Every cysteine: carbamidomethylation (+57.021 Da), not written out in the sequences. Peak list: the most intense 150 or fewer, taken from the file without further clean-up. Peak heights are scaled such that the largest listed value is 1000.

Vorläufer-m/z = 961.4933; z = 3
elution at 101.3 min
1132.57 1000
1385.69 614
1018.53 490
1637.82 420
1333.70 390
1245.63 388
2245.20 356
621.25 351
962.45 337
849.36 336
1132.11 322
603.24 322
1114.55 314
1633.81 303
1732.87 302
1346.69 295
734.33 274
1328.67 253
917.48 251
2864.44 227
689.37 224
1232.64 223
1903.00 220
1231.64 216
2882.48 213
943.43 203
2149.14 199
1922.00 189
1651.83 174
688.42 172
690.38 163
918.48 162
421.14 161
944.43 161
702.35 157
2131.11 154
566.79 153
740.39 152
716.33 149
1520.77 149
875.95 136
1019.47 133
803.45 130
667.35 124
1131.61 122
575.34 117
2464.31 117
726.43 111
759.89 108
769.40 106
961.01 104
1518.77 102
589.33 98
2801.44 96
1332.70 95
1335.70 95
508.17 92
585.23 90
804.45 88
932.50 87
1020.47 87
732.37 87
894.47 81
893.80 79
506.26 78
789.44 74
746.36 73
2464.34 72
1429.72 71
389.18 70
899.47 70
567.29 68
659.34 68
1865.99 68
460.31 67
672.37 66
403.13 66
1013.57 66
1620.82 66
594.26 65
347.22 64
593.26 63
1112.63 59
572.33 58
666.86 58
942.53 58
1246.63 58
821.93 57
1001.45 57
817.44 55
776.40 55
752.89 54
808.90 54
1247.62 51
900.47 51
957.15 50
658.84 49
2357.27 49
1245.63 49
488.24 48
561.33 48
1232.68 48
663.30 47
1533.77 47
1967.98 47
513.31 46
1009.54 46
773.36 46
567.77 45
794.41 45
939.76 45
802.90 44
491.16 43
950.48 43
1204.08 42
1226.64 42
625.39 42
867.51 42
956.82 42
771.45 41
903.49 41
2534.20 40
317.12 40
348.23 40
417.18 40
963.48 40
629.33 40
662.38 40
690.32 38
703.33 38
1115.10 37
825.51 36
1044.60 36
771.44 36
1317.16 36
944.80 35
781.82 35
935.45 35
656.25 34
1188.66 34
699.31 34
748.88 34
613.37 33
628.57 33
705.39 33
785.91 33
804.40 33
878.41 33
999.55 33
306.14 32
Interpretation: DASM(+15.99)SILDIGLLTGFTVNTNDLDLLSK
Match confidence: confident
Mods: oxidation on M4
Calculated mass: 2881.4631 Da
Explained intensity: 60%
Bonds covered: 20 of 26
Neutral mass: 2881.458 Da
Order not shown by the fragments: D1-M4, I9-G10, L25-K27
Identified fragments: 347.22 is y3; 403.13 is b4-H2O; 421.14 is b4; 460.31 is y4; 508.17 is b5; 566.79 is y10++; 567.29 is y10++ 13C; 575.34 is y5; 593.26 is a6; 603.24 is b6-H2O; 621.25 is b6; 666.86 is y12++; 688.42 is y6; 716.33 is b7-H2O; 734.33 is b7; 740.39 is y13++; 759.89 is y14-H2O++; 803.45 is y7; 804.45 is y7 13C; 849.36 is b8; 875.95 is y16++; 899.47 is y8-H2O; 900.47 is y8-H2O 13C; 917.48 is y8; 918.48 is y8 13C; 932.50 is y17++; 1001.45 is b10-H2O; 1018.53 is y9; 1019.47 is b10; 1020.47 is b10 13C; 1114.55 is b11-H2O; 1131.61 is y21++; 1132.11 is y21++ 13C; 1132.57 is b11; 1231.64 is y11; 1232.64 is y11 13C; 1245.63 is b12; 1246.63 is b12 13C; 1328.67 is b13-H2O; 1332.70 is y12; 1346.69 is b13; 1385.69 is b14-H2O; 1518.77 is y14-H2O; 1620.82 is y15-NH3; 1633.81 is b16-H2O; 1637.82 is y15; 1651.83 is b16; 1732.87 is b17-H2O; 1903.00 is y18-H2O; 2131.11 is y20-H2O; 2149.14 is y20; 2245.20 is y21-NH3; 2357.27 is y22-H2O

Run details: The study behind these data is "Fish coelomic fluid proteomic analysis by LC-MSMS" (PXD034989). enzyme=trypsin. Instrument: timsTOF Pro.